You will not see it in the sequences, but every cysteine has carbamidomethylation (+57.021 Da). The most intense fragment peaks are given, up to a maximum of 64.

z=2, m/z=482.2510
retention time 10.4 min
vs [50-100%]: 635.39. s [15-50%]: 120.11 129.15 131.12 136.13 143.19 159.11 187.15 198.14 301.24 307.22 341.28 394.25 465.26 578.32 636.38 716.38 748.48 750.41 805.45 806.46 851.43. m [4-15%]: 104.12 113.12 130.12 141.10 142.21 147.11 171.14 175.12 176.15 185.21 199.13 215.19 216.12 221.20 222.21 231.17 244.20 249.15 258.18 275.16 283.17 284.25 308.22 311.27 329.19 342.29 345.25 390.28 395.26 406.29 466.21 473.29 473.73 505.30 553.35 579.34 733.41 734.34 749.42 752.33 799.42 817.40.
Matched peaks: y1 = 147.11, y2 = 307.22, y3 = 394.25, y4 = 465.26, y5 = 578.32, y6 = 635.39, y7 = 748.48, y8 = 805.45, b2 = 159.11, b3 = 216.12, b4 = 329.19, b9 = 817.40, y1-H2O = 129.15, b2-H2O = 141.10, b3-H2O = 198.14, b4-H2O = 311.27, b9-H2O = 799.42, a2 = 131.12, a4 = 301.24, precursor-H2O++ = 473.29, y3 13C = 395.26, y4 13C = 466.21, y5 13C = 579.34, y6 13C = 636.38, y7 13C = 749.42, y8 13C = 806.46
Interpretation: GTGLGLASCK
Chance of being right: 0.99
Not ruled out: none in contention
Modified residues: only the fixed ones | Mass error: +2.0 ppm | Share of listed intensity explained: 56% | Precursor neutral mass: 962.487 Da

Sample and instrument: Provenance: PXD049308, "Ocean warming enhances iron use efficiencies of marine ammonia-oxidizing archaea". Species of origin: Nitrosopumilus maritimus SCM1. Digestion was done with trypsin. Data acquired on Orbitrap Fusion. Expect fragment mass errors of up to 0.5 m/z.